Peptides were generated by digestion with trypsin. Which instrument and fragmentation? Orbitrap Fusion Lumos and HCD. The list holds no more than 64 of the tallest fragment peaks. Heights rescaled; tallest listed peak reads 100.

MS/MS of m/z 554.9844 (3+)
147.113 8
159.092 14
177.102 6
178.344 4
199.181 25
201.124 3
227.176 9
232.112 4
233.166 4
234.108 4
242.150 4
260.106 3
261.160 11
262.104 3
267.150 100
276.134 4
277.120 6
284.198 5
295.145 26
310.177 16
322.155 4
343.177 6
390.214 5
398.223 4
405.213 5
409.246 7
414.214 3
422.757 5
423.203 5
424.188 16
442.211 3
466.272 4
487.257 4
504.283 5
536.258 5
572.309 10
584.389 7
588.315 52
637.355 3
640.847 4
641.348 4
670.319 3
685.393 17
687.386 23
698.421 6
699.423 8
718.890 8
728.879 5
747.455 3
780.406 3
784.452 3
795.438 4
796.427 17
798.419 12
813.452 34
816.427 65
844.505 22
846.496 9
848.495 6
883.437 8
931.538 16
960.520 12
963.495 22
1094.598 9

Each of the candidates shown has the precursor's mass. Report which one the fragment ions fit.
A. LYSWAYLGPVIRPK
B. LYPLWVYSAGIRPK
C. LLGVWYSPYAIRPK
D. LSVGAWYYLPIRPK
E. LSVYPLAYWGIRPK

C
Looking at matched b and y ions, we get 1 for A, 1 for B, 12 for C, 2 for D and 2 for E.

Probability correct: 99%
Peak annotations: y1 at 147.113, imm W at 159.092, a2 at 199.181, b2 at 227.176, b3 at 284.198, y7²⁺ at 422.757, y8²⁺ at 466.272, y5 at 584.389, y10²⁺ at 640.847, y10²⁺ isotope at 641.348, y12²⁺ at 718.890, y6 at 747.455, y7 at 844.505, y8 at 931.538, y9 at 1094.598
Further peaks fit a co-eluting peptide: FFQLYVYK, charge 2, m/z 554.30; its peaks: b2 at 295.145, y2 at 310.177, y3 at 409.246, b3 at 423.203, y4 at 572.309, y5 at 685.393, b6 at 798.419, y6 at 813.452, y7 at 960.520